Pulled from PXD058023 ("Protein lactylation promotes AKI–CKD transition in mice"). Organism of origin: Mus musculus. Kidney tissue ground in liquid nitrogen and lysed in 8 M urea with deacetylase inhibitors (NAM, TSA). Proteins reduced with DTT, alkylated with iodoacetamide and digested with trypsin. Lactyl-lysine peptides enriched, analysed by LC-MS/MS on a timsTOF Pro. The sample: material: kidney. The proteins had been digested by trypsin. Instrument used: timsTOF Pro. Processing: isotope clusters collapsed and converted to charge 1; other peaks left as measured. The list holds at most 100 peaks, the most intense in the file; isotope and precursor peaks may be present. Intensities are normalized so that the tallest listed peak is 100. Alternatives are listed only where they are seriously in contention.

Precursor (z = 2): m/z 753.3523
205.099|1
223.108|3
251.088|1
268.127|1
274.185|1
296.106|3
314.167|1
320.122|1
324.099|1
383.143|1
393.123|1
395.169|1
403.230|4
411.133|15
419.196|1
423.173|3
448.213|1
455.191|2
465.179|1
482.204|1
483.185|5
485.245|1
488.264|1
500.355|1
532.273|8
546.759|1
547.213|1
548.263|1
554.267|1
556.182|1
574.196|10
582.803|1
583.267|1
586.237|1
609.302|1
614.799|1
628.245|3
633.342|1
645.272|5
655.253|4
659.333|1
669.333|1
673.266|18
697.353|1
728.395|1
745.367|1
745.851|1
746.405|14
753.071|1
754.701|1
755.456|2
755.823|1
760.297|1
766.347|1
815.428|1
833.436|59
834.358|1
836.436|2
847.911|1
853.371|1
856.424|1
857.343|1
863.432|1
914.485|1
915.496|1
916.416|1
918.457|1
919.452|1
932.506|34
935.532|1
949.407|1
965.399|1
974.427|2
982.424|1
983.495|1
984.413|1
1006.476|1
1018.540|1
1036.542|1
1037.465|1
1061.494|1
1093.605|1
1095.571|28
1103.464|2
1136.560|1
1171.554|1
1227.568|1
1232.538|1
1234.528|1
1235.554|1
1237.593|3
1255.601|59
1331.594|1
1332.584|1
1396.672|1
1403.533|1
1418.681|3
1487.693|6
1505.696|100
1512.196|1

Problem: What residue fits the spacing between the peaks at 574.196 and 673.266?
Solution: They sit 99.070 apart, and that matches valine (V) (residue mass 99.068).

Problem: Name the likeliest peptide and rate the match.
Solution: SYC[Carbamidomethyl]YVSK[hydroxyisobutyryl]EEVR [0.90]

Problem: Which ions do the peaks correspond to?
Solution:
- 274.185: y2 +VR
- 403.230: y3 +E
- 532.273: y4 +E
- 746.405: y5 +K[hydroxyisobutyryl]
- 833.436: y6 +S
- 932.506: y7 +V
- 1095.571: y8 +Y
- 1255.601: y9 +C[Carbamidomethyl]
- 411.133: b3 +SYC[Carbamidomethyl]
- 574.196: b4 +Y
- 673.266: b5 +V
- 760.297: b6 +S
- 974.427: b7 +K[hydroxyisobutyryl]
- 1103.464: b8 +E
- 1331.594: b10 +EV
- 728.395: y5-H2O
- 815.428: y6-H2O
- 914.485: y7-H2O
- 1237.593: y9-H2O
- 393.123: b3-H2O
- 556.182: b4-H2O
- 655.253: b5-H2O
- 223.108: a2
- 383.143: a3
- 645.272: a5
- 1505.696: parent
- 296.106: internal-YC[Carbamidomethyl]-CO
- 324.099: internal-YC[Carbamidomethyl]
- 423.173: internal-C[Carbamidomethyl]YV
- 586.237: internal-YC[Carbamidomethyl]YV
- 915.496: y7-H2O M+1

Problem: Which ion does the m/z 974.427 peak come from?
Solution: m/z 974.427 is due to b7, that is, the first 7 residues (SYCYVSK), charge 1+.

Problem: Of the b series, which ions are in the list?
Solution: b3, b4, b5, b6, b7, b8 and b10.

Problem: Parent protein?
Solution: Isopentenyl-diphosphate Delta-isomerase 1 (Idi1, P58044), residues 170 to 180.

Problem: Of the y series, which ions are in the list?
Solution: y2, y3, y4, y5, y6, y7, y8 and y9.